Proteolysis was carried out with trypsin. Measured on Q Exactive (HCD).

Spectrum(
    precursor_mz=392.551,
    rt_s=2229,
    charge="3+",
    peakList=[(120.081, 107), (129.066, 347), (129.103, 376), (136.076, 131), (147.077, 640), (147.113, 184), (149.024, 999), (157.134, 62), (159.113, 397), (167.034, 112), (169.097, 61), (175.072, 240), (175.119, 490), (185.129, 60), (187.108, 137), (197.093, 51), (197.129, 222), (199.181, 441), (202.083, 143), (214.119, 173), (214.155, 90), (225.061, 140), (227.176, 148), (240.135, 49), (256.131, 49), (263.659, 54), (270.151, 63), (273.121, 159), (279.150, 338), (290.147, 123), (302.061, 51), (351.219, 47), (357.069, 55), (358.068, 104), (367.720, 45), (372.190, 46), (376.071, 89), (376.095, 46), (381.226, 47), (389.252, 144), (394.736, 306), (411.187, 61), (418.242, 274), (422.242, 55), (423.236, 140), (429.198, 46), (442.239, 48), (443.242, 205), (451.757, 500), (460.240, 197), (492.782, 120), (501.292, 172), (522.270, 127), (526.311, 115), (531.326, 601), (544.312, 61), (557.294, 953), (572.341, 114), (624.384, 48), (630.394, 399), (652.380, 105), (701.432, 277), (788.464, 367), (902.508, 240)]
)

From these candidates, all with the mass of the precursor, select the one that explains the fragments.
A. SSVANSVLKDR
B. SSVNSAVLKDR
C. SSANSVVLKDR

Choice B (SSVNSAVLKDR).

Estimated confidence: 0.99
Marked peaks:
ion	m/z
y1	175.119
y2	290.147
y3	418.242
y4	531.326
y5	630.394
y6	701.432
y6++	351.219
y7	788.464
y7++	394.736
y8	902.508
y8++	451.757
y9++	501.292
b2	175.072
y2-NH3	273.121
y8-NH3++	443.242
y9-NH3++	492.782
b3-H2O	256.131
a2	147.077
int SV-CO	159.113
int SV-H2O	169.097
int SV	187.108
int NS	202.083
int VN	214.119
int VNSA	372.190